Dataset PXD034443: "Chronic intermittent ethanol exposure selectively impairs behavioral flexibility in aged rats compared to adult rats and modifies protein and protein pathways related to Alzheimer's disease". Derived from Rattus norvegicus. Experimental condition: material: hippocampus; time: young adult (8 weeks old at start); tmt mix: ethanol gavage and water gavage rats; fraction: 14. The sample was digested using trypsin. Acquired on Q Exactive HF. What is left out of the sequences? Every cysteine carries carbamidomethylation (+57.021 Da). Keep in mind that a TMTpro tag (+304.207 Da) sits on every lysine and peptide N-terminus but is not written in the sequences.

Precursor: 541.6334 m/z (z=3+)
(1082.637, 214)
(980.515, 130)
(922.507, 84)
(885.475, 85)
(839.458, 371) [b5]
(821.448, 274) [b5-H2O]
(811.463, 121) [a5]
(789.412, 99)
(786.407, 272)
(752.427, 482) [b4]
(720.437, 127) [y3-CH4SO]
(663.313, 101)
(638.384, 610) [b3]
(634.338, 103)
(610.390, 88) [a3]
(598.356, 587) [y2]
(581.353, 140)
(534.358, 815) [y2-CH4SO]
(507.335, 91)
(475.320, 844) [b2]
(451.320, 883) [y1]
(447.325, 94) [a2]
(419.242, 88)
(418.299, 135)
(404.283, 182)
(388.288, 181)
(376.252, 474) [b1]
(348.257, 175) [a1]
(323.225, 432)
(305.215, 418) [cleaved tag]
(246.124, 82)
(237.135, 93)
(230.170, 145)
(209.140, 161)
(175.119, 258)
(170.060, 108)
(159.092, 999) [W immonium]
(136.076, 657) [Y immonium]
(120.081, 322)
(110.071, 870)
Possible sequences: {"AVYNSWM[+15.9949]K": 0.99}
Formula: C62[13C]14H117N13[15N]4O19S
Calculated monoisotopic mass: 1621.8783 Da
Precursor mass error: +0.0 ppm
Share of listed intensity explained: 65%
Cleavages seen: 7 of 7
Protein match: Peroxisomal trans-2-enoyl-CoA reductase (Pecr, Q9WVK3)
Protein's organism: Rattus norvegicus
Order not shown by the fragments: none